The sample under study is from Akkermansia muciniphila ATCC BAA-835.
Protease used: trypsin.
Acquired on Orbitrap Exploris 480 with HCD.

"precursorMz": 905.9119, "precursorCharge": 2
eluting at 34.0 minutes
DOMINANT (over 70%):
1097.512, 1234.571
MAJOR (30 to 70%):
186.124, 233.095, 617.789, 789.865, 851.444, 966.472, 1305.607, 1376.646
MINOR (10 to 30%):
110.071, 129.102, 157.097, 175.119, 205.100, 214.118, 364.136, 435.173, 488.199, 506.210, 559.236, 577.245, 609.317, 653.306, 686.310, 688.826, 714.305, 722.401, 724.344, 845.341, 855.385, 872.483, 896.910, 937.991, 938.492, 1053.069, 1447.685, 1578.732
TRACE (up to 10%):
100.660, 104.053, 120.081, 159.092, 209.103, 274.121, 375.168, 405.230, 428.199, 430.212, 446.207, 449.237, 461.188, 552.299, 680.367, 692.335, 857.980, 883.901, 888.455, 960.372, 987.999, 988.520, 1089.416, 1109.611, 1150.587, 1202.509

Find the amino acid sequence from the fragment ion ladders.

Neutral precursor mass: 1809.809 Da, from m/z 905.9119 at charge 2+.

y series, reading in from the C-terminus, initial value water plus a proton (19.018):
y1 175.119: +156.101 = R
y3 405.230: +230.111 = a gap consistent with M + V
y4 552.299: +147.069 = F
y5 609.317: +57.018 = G
y6 722.401: +113.084 = L/I
y7 851.444: +129.043 = E
y8 966.472: +115.028 = D
y9 1097.512: +131.040 = M
y10 1234.571: +137.059 = H
y11 1305.607: +71.036 = A
y12 1376.646: +71.039 = A
y13 1447.685: +71.039 = A
y14 1578.732: +131.047 = M
Last y ion to MH+: 232.08 = a gap consistent with M + T

Start at 1.007 (a proton) and follow the b series from the N-terminus:
b2 233.095: +232.088 = a gap consistent with M + T
b3 364.136: +131.041 = M
b4 435.173: +71.037 = A
b5 506.210: +71.037 = A
b6 577.245: +71.035 = A
b7 714.305: +137.060 = H
b8 845.341: +131.036 = M
b9 960.372: +115.031 = D
b10 1089.416: +129.044 = E
b11 1202.509: +113.093 = L/I

Putting the steps together: [232.088 Da]MAAAHMDELGF[230.111 Da]R. This is not a full sequence. I and L are not distinguished.

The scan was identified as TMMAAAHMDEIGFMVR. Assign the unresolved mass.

232.088 = TM (calculated 232.088)
230.111 = MV (calculated 230.109)
The peptide's calculated mass is 1809.803 Da.

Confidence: 99%
Fragment assignments: y1 = 175.12, y3 = 405.23, y4 = 552.30, y5 = 609.32, y6 = 722.40, y7 = 851.44, y8 = 966.47, y9 = 1097.51, y10 = 1234.57, y10²⁺ = 617.79, y11 = 1305.61, y11²⁺ = 653.31, y12 = 1376.65, y12²⁺ = 688.83, y13 = 1447.69, y13²⁺ = 724.34, y14 = 1578.73, y14²⁺ = 789.87, y15²⁺ = 855.39, b2 = 233.10, b3 = 364.14, b4 = 435.17, b5 = 506.21, b6 = 577.25, b7 = 714.31, b8 = 845.34, b9 = 960.37, b10 = 1089.42, b11 = 1202.51, b5-H2O = 488.20, b6-H2O = 559.24, a2 = 205.10, a7 = 686.31, p-H2O²⁺ = 896.91, int. AH = 209.10, int. AAA = 214.12, int. MAA = 274.12, immonium M = 104.05, immonium H = 110.07, immonium F = 120.08